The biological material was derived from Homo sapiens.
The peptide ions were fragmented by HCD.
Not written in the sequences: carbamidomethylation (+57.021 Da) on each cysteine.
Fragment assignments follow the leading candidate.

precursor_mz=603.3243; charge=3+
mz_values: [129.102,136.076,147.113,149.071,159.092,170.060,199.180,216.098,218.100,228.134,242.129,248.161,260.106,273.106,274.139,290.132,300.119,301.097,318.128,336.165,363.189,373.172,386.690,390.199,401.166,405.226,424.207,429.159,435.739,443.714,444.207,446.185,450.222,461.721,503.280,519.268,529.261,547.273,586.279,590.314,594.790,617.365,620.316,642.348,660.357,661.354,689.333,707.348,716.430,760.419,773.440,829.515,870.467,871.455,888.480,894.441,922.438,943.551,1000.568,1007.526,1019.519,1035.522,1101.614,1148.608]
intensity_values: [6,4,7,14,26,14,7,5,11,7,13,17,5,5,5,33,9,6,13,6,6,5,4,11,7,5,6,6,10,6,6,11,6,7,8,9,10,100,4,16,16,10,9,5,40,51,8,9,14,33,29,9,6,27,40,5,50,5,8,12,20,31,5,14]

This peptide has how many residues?
17 amino acid residues.

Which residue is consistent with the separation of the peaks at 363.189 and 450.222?
Difference 87.033, in line with serine (S) (residue mass 87.032).

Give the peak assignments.
147.113 y1 | 248.161 y2 | 363.189 y3 | 450.222 y4 | 547.273 y5 | 274.139 y5^2+ | 660.357 y6 | 773.440 y7 | 943.551 y9 | 1000.568 y10 | 1101.614 y11 | 405.226 b3 | 519.268 b4 | 620.316 b5 | 707.348 b6 | 922.438 b9 | 461.721 b9^2+ | 1035.522 b10 | 1148.608 b11 | 129.102 y1-H2O | 529.261 y5-H2O | 642.348 y6-H2O | 689.333 b6-H2O | 424.207 b8-H2O^2+ | 894.441 a9 | 1007.526 a10 | 216.098 internal NT | 228.134 internal GGL | 290.132 internal TST | 300.119 internal PSD | 401.166 internal PSDT

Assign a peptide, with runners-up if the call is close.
{"RTFNTSTGGLLLPSDTK": "99%"}